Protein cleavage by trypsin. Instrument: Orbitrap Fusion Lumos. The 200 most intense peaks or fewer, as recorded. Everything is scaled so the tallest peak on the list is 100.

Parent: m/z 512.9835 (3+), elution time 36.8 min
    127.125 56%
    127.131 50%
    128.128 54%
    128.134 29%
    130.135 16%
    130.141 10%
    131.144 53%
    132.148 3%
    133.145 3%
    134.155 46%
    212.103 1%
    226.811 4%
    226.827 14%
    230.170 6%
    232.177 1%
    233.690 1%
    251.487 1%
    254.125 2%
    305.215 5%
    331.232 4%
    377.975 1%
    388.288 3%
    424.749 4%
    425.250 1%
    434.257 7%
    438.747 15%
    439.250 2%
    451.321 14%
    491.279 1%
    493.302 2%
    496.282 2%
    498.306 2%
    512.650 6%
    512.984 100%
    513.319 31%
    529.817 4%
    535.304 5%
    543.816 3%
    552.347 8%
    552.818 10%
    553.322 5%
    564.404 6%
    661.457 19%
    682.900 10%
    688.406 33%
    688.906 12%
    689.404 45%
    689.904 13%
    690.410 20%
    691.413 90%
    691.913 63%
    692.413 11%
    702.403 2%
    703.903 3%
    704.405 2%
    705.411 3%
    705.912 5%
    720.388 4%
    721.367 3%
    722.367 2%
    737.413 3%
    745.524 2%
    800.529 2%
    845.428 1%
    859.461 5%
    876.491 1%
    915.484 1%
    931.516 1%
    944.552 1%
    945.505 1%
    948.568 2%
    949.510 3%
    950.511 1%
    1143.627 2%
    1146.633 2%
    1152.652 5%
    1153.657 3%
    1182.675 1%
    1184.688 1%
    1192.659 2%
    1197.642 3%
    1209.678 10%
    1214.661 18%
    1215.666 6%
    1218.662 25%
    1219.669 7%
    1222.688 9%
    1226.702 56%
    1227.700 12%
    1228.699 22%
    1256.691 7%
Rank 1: [+304.2071]-ETANRPLK[+304.2071] (99%)
Molecular formula: C55[13C]14H119N15[15N]4O19 | Theoretical neutral mass: 1535.9281 Da | Mass error: +0.4 ppm | Share of listed intensity explained: 48% | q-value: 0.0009 | Residues whose order the peaks leave open: A3-N4
Peak assignments:
| m/z | ion |
|---|---|
| 451.321 | y1 |
| 564.404 | y2 |
| 661.457 | y3 |
| 331.232 | y3^2+ |
| 552.347 | y7^2+ |
| 434.257 | b1 |
| 535.304 | b2 |
| 720.388 | b4 |
| 876.491 | b5 |
| 438.747 | b5^2+ |
| 543.816 | b7^2+ |
| 800.529 | y4-NH3 |
| 859.461 | b5-NH3 |
| 512.984 | parent^3+ |
| 305.215 | cleaved tag |
| 127.125 | tag reporter |
| 127.131 | tag reporter |
| 128.128 | tag reporter |
| 128.134 | tag reporter |
| 130.135 | tag reporter |
| 130.141 | tag reporter |
| 131.144 | tag reporter |
| 132.148 | tag reporter |
| 133.145 | tag reporter |
| 134.155 | tag reporter |
| 439.250 | b5^2+ isotope |
| 513.319 | parent^3+ isotope |